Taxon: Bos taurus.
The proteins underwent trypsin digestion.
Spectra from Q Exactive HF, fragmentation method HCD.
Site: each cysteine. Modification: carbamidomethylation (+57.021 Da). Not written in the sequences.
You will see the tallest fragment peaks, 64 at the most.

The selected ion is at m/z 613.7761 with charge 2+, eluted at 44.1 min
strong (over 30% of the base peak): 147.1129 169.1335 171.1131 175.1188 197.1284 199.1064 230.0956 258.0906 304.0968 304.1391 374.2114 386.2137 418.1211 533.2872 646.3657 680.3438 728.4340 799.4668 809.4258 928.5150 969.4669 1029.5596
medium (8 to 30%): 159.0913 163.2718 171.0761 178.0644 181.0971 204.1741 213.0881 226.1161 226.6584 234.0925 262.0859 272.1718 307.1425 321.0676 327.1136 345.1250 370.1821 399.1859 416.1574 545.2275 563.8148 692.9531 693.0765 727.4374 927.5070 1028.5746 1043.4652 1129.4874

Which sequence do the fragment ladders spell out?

Precursor neutral mass is 1225.538 Da (m/z 613.7761, charge state 2+).

Beginning at water plus a proton (19.018), read the y ions from the C-terminus:
y1 175.1188: +156.1010 = R
y 386.2137: +211.0949 = a gap that could be N + P
y 533.2872: +147.0735 = F
y 646.3657: +113.0785 = L/I
y 809.4258: +163.0601 = Y
y 969.4669: +160.0411 = C(+57.02)
y 1129.4874: +160.0205 = C(+57.02)
The whole peptide (MH+) lies 97.06 above the last y ion, matching P

b ladder (N-terminus first), start = proton (1.007):
b2 258.0906: +257.0833 = a gap that could be C(+57.02) + P, or E + Q
b3 418.1211: +160.0305 = C(+57.02)

Sequence with mass gaps: PCCYLF{211.0949}R. Mass does not tell L from I, so L stands for either.

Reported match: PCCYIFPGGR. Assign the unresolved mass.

211.0949 = PGG (calculated 211.096)
The peptide's calculated mass is 1225.537 Da.

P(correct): 99%
Peak labels: 175.1188 is y1; 230.0956 is a2; 258.0906 is b2; 386.2137 is y4; 418.1211 is b3; 533.2872 is y5; 646.3657 is y6; 809.4258 is y7; 969.4669 is y8; 1129.4874 is y9